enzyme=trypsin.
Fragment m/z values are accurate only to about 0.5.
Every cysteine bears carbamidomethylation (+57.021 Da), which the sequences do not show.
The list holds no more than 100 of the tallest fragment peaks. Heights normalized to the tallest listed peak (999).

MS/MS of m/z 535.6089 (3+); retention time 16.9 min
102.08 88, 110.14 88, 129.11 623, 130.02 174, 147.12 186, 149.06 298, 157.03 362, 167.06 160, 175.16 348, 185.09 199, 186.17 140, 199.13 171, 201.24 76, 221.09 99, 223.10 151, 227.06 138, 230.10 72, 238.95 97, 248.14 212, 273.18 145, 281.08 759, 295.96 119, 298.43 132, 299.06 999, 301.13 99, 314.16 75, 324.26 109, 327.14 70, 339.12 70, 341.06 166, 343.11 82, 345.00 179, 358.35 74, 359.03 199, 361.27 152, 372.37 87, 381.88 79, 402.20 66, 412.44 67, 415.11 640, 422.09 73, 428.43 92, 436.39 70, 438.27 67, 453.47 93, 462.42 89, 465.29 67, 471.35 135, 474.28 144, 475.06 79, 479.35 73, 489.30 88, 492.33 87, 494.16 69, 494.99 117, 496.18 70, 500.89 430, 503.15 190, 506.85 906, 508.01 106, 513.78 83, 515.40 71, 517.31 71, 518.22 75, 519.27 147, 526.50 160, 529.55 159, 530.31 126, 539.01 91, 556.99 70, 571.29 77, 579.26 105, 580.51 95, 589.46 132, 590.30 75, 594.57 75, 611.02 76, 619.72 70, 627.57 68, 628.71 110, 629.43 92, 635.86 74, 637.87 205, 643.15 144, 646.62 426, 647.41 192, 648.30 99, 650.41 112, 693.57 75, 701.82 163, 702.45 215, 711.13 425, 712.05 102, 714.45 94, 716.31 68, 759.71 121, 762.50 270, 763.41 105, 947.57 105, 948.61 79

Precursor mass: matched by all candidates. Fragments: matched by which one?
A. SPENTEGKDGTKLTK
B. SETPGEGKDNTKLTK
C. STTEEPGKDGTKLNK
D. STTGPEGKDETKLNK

The answer is SPENTEGKDGTKLTK, option A. b and y ion matches: 24 for A, 12 for B, 4 for C and 3 for D.

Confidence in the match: near certain
Peaks accounted for:
* 129.11 = y1-H2O
* 147.12 = y1
* 157.03 = a2
* 167.06 = b2-H2O
* 185.09 = b2
* 230.10 = y2-H2O
* 248.14 = y2
* 314.16 = b3
* 358.35 = b7++
* 361.27 = y3
* 381.88 = y7++
* 465.29 = y9-H2O++
* 471.35 = y4-H2O or b9-NH3++
* 474.28 = y9++ or y13+++
* 489.30 = y4
* 506.85 = y14+++
* 539.01 = y10++
* 589.46 = y11++
* 629.43 = y6-H2O
* 646.62 = y12++
* 647.41 = y6
* 648.30 = y6 isotope
* 711.13 = y13++
* 762.50 = y7
* 763.41 = y7 isotope
* 947.57 = y9
* 948.61 = y9 isotope